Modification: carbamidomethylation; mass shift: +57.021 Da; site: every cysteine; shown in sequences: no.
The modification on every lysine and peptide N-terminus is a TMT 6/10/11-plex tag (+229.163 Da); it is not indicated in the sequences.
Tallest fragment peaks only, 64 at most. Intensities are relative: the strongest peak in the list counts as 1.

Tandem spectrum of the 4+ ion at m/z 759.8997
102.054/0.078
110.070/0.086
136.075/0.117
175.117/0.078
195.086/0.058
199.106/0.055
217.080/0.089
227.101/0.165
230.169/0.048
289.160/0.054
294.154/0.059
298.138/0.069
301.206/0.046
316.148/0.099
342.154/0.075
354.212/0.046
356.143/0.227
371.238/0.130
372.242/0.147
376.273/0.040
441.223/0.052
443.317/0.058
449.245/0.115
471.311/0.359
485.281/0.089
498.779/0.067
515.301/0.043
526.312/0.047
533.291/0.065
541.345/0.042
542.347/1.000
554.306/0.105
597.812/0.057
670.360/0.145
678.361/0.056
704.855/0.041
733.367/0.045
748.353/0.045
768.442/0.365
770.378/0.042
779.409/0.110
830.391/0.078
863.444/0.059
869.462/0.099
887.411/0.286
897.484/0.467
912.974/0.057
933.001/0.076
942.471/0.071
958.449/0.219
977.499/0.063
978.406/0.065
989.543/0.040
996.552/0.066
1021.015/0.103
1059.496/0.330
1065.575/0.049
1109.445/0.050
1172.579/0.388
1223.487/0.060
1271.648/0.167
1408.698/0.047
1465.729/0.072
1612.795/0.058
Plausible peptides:
* AAVAPEEVSEVIFGHVLTAGCGQNPVR [high]
Precursor mass error: -0.1 ppm; Explained intensity: 82%; Source protein: Acetyl-CoA acetyltransferase 2 (HMGCLL1, A0ABI7Z4M2); Protein positions: 164-190; Observed mass: 3035.570 Da
Peak assignments: 175.117 y1, 371.238 y3, 485.281 y4, 670.360 y6, 830.391 y7, 887.411 y8, 958.449 y9, 1059.496 y10, 1172.579 y11, 1271.648 y12, 1408.698 y13, 704.855 y13++, 1465.729 y14, 733.367 y14++, 1612.795 y15, 863.444 y16++, 912.974 y17++, 977.499 y18++, 1021.015 y19++, 301.206 b1, 372.242 b2, 471.311 b3, 542.347 b4, 768.442 b6, 897.484 b7, 996.552 b8, 933.001 b16++, 989.543 b17++, 354.212 y3-NH3, 1065.575 b9-H2O, 443.317 a3, 195.086 internal GH, 199.106 internal PE-CO, 217.080 internal SE, 227.101 internal PE, 294.154 internal GHV, 298.138 internal APE, 316.148 internal EVS, 342.154 internal FGH, 356.143 internal PEE, 441.223 internal FGHV, 102.054 imm E, 110.070 imm H, 230.169 tag ion

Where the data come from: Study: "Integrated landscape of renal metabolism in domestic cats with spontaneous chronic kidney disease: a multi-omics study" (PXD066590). Sample origin: Felis catus. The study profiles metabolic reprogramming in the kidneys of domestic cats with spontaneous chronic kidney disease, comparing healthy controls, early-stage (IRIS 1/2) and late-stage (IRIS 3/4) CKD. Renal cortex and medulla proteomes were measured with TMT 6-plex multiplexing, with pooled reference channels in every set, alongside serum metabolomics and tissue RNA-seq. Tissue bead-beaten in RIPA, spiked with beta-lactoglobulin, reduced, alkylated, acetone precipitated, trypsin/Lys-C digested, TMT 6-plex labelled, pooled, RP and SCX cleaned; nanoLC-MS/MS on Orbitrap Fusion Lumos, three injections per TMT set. Experimental condition: material: kidney cortex. Proteolysis: trypsin. Acquisition instrument: Orbitrap Fusion Lumos.